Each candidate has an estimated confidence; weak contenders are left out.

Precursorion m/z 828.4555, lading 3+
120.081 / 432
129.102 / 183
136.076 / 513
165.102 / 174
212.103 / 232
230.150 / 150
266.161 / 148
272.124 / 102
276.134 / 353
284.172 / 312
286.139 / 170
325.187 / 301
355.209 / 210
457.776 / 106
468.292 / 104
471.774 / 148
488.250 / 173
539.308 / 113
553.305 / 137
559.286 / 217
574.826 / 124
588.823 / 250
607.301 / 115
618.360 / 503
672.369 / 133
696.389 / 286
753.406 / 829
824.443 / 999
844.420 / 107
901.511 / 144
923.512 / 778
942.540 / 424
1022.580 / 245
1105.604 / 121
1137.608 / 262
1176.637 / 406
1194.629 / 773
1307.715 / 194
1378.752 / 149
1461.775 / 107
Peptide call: FQTKIPNIYAIGDVVAGPMLAHK [very high]
Modifications: none
Elemental formula: C115H183N29O30S
Protein: Dihydrolipoyl dehydrogenase, mitochondrial (DLD, P09622)
Location: 343-365
Species: Homo sapiens
Stretches of unproven order: F1-Q2, T3-I5, P6-I8, P18-M19, H22-K23
Annotation:
120.081 / 432 imm(F)
129.102 / 183 y1-H2O
136.076 / 513 imm(Y)
165.102 / 174 ?
212.103 / 232 int(PN)
230.150 / 150 int(TK)
266.161 / 148 y2-H2O
272.124 / 102 int(GDV)
276.134 / 353 b2
284.172 / 312 y2
286.139 / 170 int(IGD)
325.187 / 301 int(IPN)
355.209 / 210 y3
457.776 / 106 ?
468.292 / 104 y4
471.774 / 148 b8++
488.250 / 173 b4-NH3
539.308 / 113 ?
553.305 / 137 b9++
559.286 / 217 int(PNIYA)
574.826 / 124 ?
588.823 / 250 b10++
607.301 / 115 ?
618.360 / 503 b5
672.369 / 133 int(PNIYAI)
696.389 / 286 y6
753.406 / 829 y7
824.443 / 999 y8
844.420 / 107 ?
901.511 / 144 ?
923.512 / 778 y9
942.540 / 424 b8
1022.580 / 245 y10
1105.604 / 121 b9
1137.608 / 262 y11
1176.637 / 406 b10
1194.629 / 773 y12
1307.715 / 194 y13
1378.752 / 149 y14
1461.775 / 107 b13

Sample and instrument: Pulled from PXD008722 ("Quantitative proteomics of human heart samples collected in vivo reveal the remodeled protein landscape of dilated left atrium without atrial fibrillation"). Sample from Homo sapiens. Sample details: material: right atrium biopsy; clinical group: mitral valve regurgitation; fraction: 6. Cleaved with trypsin. Acquisition details: instrument Q Exactive, fragmentation HCD.